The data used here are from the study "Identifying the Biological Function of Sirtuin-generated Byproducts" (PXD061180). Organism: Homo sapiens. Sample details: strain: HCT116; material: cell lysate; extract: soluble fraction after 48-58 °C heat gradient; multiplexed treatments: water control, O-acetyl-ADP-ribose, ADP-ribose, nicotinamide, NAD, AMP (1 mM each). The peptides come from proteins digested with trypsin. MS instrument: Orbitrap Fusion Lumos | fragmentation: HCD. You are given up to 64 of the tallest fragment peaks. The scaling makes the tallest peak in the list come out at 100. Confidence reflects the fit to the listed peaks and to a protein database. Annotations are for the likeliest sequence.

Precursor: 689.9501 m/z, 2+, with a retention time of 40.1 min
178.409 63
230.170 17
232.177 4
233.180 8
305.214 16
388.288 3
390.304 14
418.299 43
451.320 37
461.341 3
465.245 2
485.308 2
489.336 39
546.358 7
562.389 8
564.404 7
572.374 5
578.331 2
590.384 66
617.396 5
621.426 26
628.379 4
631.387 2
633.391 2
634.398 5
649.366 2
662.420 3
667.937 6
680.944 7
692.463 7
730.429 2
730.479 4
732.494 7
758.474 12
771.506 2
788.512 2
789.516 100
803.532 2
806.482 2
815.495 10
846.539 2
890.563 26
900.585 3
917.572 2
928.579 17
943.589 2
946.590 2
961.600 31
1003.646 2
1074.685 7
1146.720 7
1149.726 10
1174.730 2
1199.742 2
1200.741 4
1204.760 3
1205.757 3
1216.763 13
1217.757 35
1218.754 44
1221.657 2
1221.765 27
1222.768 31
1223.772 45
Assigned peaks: tag ion = 305.214, a1 = 390.304, b1 = 418.299, y1 = 451.320, a2 = 461.341, b2 = 489.336, a3 = 562.389, y2 = 564.404, b3-H2O = 572.374, b3 = 590.384, y3 = 621.426, prec-H2O(2+) = 680.944, y4 = 692.463, a5 = 730.479, b5 = 758.474, y5 = 789.516, b6 = 815.495, y6 = 890.563, a7 = 900.585, b7 = 928.579, y7-H2O = 943.589, y7 = 961.600
Call: [+304.2071]-LATPAGLK[+304.2071] 99%
Modified residues: a TMTpro tag on the N-terminus and a TMTpro tag on K8
Monoisotopic mass: 1377.8841 Da
Precursor error: +1.1 ppm
Bonds covered: 7 of 7
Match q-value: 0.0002
Protein: DNA polymerase delta subunit 3 (POLD3, Q15054)
Neutral mass: 1377.886 Da
Order not shown by the fragments: none